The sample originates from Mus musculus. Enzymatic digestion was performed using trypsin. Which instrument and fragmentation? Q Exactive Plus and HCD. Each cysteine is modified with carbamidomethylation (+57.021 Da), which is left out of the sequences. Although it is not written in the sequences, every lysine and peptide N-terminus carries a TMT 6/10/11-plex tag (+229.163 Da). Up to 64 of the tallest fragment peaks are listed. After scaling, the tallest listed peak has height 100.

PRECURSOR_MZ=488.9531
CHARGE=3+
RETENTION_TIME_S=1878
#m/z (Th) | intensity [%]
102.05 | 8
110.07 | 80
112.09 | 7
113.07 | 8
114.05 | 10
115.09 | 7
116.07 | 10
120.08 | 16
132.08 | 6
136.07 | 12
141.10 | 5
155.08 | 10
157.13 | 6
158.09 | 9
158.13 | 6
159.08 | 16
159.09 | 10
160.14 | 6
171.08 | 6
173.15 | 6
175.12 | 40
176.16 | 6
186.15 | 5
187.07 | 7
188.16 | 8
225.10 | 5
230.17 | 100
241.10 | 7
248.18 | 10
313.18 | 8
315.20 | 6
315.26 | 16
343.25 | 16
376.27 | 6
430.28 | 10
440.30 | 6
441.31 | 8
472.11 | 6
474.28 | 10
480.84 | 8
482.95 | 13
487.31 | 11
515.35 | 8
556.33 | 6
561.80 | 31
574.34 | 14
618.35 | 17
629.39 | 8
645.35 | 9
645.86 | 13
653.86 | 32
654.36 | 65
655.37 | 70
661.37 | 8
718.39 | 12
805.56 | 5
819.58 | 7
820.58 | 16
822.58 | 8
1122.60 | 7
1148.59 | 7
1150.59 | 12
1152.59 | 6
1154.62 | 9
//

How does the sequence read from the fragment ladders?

The neutral mass of the precursor (m/z 488.9531, 3+) is 1463.837 Da.

Here is the b series, read from the N-terminus and starting from a proton (1.007):
b1 343.25: +342.24 = L/I with the terminal +229.16
b2 430.28: +87.03 = S
b3 487.31: +57.03 = G
b4 574.34: +87.03 = S
b5 661.37: +87.03 = S
b6 718.39: +57.02 = G
Interval from the last b ion to the full peptide (MH+ less H2O): 728.44 = an open gap

From these steps alone: LSGSSG[728.44]. I and L are not distinguished.

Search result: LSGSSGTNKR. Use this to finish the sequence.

TNK(tmt)R accounts for the 728.44 gap (calc. 728.450).
Its calculated mass is 1463.846 Da, and the precursor gives 1463.837.

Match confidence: 0.99
Peaks accounted for: 175.12 is y1, 1122.60 is y9, 561.80 is y9²⁺, 343.25 is b1, 430.28 is b2, 487.31 is b3, 574.34 is b4, 661.37 is b5, 718.39 is b6, 158.09 is y1-NH3, 515.35 is y2-NH3, 629.39 is y3-NH3, 315.20 is y3-NH3²⁺, 556.33 is b4-H2O, 315.26 is a1, 482.95 is p-H2O³⁺, 112.09 is Imm-R-NH3, 230.17 is cleaved tag